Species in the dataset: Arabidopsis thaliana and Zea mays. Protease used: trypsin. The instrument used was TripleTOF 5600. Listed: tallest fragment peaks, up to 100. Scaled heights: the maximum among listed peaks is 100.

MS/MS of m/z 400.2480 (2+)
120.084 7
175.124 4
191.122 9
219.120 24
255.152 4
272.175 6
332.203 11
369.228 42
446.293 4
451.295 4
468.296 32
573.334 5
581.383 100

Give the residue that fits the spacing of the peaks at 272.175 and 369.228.
The peaks are 97.053 apart, matching proline (P) with residue mass 97.053.

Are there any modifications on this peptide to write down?
Modifications to report: none.

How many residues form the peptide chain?
The peptide is 7 residues long.

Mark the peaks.
175.124 [y_1], 272.175 [y_2], 369.228 [y_3], 468.296 [y_4], 581.383 [y_5], 219.120 [b_2], 332.203 [b_3], 255.152 [y_2-NH3], 191.122 [a_2], 120.084 [immonium F]

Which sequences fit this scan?
- AFLVPPR [0.99]